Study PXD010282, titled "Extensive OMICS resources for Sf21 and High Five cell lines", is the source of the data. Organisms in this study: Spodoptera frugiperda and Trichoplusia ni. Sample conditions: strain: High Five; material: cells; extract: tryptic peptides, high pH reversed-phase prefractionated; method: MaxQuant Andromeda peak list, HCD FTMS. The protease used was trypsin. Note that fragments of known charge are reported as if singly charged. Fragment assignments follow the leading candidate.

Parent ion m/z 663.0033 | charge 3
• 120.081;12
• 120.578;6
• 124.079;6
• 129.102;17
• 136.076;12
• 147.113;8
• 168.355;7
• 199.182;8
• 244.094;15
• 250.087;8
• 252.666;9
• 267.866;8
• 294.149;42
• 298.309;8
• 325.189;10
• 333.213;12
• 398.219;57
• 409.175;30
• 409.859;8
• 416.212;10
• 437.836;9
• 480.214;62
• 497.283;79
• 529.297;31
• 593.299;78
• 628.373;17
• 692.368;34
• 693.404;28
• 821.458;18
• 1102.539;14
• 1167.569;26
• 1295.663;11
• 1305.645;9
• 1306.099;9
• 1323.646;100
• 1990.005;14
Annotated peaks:
120.081 → imm(F)
129.102 → y_1-H2O
147.113 → y_1
244.094 → internal DQ
294.149 → y_2
325.189 → internal PVQ
398.219 → b_3
409.175 → y_3
416.212 → y_4-CH4SO
480.214 → y_4
497.283 → b_4
529.297 → y_5-CH4SO
593.299 → y_5
692.368 → y_6
693.404 → b_6
821.458 → b_7
1102.539 → y_11-CH4SO
1167.569 → b_11
1295.663 → b_12
Proposed sequence: FLHVPVQSGSDQVLADM[+15.9949]K [99%]
Formula: C87H139N23O28S; Calculated monoisotopic mass: 1985.9881 Da; Backbone bonds with an ion: 11 of 17; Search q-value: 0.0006; Organism: Trichoplusia ni; Order taken from the database: F1-H3, P5-V6, S8-D11